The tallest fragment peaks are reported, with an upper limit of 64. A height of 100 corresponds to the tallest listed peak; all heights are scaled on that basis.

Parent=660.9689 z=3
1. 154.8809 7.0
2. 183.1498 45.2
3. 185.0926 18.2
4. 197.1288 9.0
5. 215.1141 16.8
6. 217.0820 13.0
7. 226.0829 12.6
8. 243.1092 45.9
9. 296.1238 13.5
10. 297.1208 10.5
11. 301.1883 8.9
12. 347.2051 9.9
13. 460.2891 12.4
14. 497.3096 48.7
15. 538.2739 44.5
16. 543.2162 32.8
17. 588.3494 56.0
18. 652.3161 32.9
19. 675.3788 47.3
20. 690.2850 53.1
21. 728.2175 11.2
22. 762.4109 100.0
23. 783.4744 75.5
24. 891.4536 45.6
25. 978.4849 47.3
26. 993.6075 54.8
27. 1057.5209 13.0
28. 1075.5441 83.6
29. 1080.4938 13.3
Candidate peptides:
1) (+57.02)-NAADNFSEPSESSGAITAR - moderate
Peak identities: {"347.2051": "y3+", "460.2891": "y4+", "588.3494": "y6+", "675.3788": "y7+", "762.4109": "y8+", "891.4536": "y9+", "978.4849": "y10+", "1075.5441": "y11+", "538.2739": "y11++", "243.1092": "b2+", "543.2162": "b5+", "690.2850": "b6+", "1057.5209": "y11-H2O+", "226.0829": "b2-NH3+", "297.1208": "b3-NH3+", "215.1141": "a2+", "185.0926": "int(PS)", "217.0820": "int(SE)"}

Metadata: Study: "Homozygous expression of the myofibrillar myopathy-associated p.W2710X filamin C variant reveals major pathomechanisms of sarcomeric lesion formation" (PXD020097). Origin (species): Mus musculus. The sample: material: soleus muscle fiber sarcoplasm, laser-microdissected; extract: tryptic digest. Peptides were produced with trypsin as the protease. Tandem mass spectra were obtained on Q Exactive.